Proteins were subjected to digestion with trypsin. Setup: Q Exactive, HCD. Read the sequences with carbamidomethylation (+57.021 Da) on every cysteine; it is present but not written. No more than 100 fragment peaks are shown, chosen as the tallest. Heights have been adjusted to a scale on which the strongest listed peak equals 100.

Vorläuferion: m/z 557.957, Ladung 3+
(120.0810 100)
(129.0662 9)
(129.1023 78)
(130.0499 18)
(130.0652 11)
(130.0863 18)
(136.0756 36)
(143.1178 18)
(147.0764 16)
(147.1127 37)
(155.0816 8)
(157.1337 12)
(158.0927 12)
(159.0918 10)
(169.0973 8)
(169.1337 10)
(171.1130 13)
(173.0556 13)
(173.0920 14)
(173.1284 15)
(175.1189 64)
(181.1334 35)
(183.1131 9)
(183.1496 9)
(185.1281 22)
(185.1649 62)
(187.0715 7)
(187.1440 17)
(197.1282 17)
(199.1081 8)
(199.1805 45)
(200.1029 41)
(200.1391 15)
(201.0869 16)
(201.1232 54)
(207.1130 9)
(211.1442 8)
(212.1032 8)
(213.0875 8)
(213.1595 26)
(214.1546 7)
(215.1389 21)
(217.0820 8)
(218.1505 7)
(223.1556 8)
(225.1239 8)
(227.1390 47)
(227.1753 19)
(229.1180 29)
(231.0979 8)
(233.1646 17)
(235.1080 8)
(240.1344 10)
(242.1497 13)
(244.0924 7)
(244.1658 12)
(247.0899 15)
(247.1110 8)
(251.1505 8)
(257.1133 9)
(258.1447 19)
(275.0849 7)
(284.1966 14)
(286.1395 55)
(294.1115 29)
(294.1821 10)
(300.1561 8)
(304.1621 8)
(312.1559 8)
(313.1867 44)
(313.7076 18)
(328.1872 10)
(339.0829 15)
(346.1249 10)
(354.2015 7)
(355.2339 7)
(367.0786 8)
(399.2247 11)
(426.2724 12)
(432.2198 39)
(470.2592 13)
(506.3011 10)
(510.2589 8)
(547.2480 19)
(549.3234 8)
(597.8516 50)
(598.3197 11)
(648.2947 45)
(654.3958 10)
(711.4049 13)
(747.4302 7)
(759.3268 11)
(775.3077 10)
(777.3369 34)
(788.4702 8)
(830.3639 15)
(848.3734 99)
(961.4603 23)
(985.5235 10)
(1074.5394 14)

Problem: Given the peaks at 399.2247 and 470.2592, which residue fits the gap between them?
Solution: The interval measures 71.0345 and matches alanine (A), residue mass 71.0371.

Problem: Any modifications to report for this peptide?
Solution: No modifications to list.

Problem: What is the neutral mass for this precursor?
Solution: Subtract 1.00728 from the m/z and multiply the result by 3: 1670.849 Da.

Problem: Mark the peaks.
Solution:
* 175.1189 = y1
* 304.1621 = y2
* 432.2198 = y3
* 547.2480 = y4
* 648.2947 = y5
* 777.3369 = y6
* 848.3734 = y7
* 961.4603 = y8
* 1074.5394 = y9
* 173.0556 = b2
* 286.1395 = b3
* 399.2247 = b4
* 470.2592 = b5
* 598.3197 = b6
* 711.4049 = b7
* 158.0927 = y1-NH3
* 759.3268 = y6-H2O
* 830.3639 = y7-H2O
* 258.1447 = a3
* 284.1966 = int(GLL)
* 313.1867 = int(LAQ)
* 346.1249 = int(ETD)
* 355.2339 = int(QLI)
* 426.2724 = int(LLAQ)

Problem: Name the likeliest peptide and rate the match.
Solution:
1. DGLLAQLIAETDQER, probability 0.99

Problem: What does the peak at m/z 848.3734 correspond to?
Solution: Identity of m/z 848.3734: y7 - the last 7 residues (AETDQER), charge 1+.

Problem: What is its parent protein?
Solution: Aldehyde dehydrogenase domain-containing protein (VSAL_II0818, B6ES86), residues 181 to 195.

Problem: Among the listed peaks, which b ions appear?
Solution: b2, b3, b4, b5, b6 and b7.

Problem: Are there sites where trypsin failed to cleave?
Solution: Zero missed sites.